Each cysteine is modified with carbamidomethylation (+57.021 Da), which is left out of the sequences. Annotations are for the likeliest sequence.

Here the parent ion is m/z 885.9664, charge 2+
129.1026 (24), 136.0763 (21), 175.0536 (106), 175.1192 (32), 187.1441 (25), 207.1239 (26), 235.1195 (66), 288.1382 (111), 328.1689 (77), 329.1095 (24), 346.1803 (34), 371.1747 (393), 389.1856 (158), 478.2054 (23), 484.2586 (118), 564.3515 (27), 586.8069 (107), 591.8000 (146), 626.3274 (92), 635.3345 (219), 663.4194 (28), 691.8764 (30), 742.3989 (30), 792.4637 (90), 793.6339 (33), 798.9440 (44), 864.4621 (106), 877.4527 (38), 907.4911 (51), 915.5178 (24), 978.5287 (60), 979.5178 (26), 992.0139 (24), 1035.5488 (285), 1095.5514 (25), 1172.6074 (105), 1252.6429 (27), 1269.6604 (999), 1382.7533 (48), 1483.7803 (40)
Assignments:
- y1, 175.1192
- y4, 564.3515
- y5, 663.4194
- y6, 792.4637
- y7, 907.4911
- y8, 978.5287
- y9, 1035.5488
- y10, 1172.6074
- y10²⁺, 586.8069
- y11, 1269.6604
- y11²⁺, 635.3345
- y12, 1382.7533
- y12²⁺, 691.8764
- y13, 1483.7803
- y13²⁺, 742.3989
- y14²⁺, 798.9440
- b1, 175.0536
- b2, 288.1382
- b3, 389.1856
- y11-NH3, 1252.6429
- y11-H2O²⁺, 626.3274
- b3-H2O, 371.1747
- b4-H2O, 484.2586
- prec-NH3²⁺, 877.4527
- internal PH-CO, 207.1239
- internal PH, 235.1195
- internal PHGAD, 478.2054
- Y immonium, 136.0763
Top hit: [Carbamyl]-MLTLPHGADEVYILR [0.99]
Mods: carbamylation on the N-terminus; Molecular formula: C79H127N21O23S; Calculated mass: 1769.9134 Da; Mass error: +2.7 ppm; Share of listed intensity explained: 86%; Species: Homo sapiens; Measured neutral mass: 1769.918 Da; Residues whose order the peaks leave open: Y12-L14

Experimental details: The biological material was derived from Homo sapiens. The sample: strain: U2OS; treatment: hydroxyurea; time: 24 h; extract: His10-SUMO-2 conjugate purification (denaturing). Protease: trypsin. Method used for fragmentation: HCD.